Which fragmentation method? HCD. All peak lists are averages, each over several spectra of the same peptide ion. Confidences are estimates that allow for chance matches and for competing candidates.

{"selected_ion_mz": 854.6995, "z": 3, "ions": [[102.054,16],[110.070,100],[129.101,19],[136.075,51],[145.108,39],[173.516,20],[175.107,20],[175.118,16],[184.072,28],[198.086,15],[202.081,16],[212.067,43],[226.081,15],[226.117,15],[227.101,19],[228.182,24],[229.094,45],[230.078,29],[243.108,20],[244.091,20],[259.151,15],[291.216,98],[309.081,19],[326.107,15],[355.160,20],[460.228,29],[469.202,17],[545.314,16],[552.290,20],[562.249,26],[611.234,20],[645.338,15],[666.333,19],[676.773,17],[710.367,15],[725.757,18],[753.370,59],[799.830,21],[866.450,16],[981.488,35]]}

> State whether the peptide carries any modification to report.
Yes, it bears an iTRAQ 4-plex tag on the N-terminus, phosphorylation on S6, carbamidomethylation on C10, carbamidomethylation on C17 and an iTRAQ 4-plex tag on K19.

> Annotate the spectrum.
291.22 is y(1)+, 552.29 is y(3)+, 666.33 is y(4)+, 753.37 is y(5)+, 866.45 is y(6)+, 981.49 is y(7)+, 460.23 is b(3)+, 710.37 is b(5)+, 611.23 is b(9)++, 562.25 is b(9)-H3PO4++, 725.76 is b(11)-H2O++, 799.83 is b(13)-H3PO4++, 184.07 is SN-H2O internal, 202.08 is SN internal, 229.09 is NN internal, 230.08 is DN internal, 110.07 is Imm-H, 145.11 is whole tag

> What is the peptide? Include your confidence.
[+144.1021]-SNNIHS[+79.9663]DNDC[+57.0215]SIDISNC[+57.0215]TK[+144.1021] [98%]

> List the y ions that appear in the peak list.
y1, y3, y4, y5, y6 and y7.

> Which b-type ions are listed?
b3, b5 and b9.